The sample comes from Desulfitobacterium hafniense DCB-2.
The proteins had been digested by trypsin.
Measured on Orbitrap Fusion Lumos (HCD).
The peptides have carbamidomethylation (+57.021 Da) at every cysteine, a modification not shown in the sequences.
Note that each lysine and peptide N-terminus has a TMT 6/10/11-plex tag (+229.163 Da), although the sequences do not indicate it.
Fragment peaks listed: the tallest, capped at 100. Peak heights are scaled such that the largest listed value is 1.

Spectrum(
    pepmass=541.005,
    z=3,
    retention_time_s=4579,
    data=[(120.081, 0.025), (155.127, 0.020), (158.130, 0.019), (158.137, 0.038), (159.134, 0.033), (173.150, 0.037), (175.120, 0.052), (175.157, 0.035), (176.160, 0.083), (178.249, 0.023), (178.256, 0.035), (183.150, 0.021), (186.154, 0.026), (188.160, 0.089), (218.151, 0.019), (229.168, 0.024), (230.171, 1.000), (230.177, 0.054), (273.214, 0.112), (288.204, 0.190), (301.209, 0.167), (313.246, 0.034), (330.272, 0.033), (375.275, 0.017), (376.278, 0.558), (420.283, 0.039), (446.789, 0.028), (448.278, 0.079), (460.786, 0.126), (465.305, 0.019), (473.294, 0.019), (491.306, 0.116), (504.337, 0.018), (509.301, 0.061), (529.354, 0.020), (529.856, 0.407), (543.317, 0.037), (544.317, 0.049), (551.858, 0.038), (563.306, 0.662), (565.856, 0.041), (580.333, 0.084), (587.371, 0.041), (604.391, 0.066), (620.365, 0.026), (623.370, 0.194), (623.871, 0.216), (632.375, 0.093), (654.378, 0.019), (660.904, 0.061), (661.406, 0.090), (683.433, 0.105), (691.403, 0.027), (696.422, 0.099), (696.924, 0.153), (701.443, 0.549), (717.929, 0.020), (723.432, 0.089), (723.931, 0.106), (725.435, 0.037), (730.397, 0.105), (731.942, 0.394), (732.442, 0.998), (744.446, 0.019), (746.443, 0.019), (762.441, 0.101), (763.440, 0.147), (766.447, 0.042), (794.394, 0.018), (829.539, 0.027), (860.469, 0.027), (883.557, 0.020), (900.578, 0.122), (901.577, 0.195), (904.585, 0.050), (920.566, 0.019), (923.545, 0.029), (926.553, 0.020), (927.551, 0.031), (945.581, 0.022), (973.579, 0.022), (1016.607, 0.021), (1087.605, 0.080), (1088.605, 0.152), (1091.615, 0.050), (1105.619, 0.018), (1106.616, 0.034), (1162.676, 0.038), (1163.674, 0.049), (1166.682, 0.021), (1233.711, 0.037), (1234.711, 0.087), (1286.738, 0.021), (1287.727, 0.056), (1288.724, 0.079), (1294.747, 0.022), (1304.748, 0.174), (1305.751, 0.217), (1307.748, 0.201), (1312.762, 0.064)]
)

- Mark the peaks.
  376.278 (y1+), 491.306 (y2+), 604.391 (y3+), 701.443 (y4+), 529.856 (y5++), 587.371 (y6++), 660.904 (y7++), 301.209 (b1+), 448.278 (b2+), 563.306 (b3+), 920.566 (b4+), 460.786 (b4++), 565.856 (b6++), 623.370 (b7++), 473.294 (y2-H2O+), 683.433 (y4-H2O+), 273.214 (a1+), 420.283 (a2+), 620.365 (internal-FDK), 120.081 (F immonium), 230.171 (cleaved tag), 623.871 (b7++ isotope), 661.406 (y7++ isotope)

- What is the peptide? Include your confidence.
  - AFDKPLDK | 99%

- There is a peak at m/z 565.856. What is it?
  The peak at m/z 565.856 is the ion b6++, which here means the first 6 residues (AFDKPL), charge 2+.

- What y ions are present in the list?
  y1, y2, y3, y4, y5, y6 and y7.

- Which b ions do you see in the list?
  b1, b2, b3, b4, b6 and b7.